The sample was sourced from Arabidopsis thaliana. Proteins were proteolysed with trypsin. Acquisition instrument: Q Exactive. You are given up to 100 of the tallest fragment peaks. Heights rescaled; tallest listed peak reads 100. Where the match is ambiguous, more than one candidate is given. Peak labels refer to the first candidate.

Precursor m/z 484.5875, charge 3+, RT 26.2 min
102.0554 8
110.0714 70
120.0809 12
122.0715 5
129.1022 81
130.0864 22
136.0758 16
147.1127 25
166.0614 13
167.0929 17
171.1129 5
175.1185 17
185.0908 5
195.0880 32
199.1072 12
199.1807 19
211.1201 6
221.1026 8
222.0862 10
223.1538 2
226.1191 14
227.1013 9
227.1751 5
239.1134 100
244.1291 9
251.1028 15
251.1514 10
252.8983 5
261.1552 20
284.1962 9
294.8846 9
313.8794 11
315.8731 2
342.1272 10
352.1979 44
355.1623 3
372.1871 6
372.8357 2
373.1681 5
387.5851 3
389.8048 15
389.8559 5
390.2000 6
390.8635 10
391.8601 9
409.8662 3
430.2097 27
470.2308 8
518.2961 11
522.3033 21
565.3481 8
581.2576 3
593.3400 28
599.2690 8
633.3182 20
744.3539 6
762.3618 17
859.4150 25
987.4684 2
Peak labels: 147.1127: y1 +K, 261.1552: y2 +N, 390.2000: y3 +E, 518.2961: y4 +K, 633.3182: y5 +D, 762.3618: y6 +E, 859.4150: y7 +P, 430.2097: y7^2+, 987.4684: y9 +GA, 239.1134: b2 +TH, 352.1979: b3 +L, 522.3033: b5 +LG, 593.3400: b6 +A, 129.1022: y1-18, 130.0864: y1-17, 244.1291: y2-17, 372.1871: y3-18, 373.1681: y3-17, 744.3539: y6-18, 221.1026: b2-18, 211.1201: a2, 565.3481: a6, 171.1129: int(LG), 199.1072: int(PE-28), 199.1807: int(LL-28), 223.1538: int(HL-28), 226.1191: int(GAP), 227.1013: int(PE), 227.1751: int(LL), 251.1514: int(HL), 284.1962: int(LLG), 342.1272: int(PED), 355.1623: int(GAPE), 599.2690: int(PEDKE), 102.0554: imm E, 110.0714: imm H
Leading candidate: THLLGAPEDKENK (0.99)
PTMs: none
Elemental formula: C62H102N18O22
Calculated monoisotopic mass: 1450.7416 Da
Matched intensity: 75%
Bond coverage: 11 of 12
Precursor neutral mass: 1450.741 Da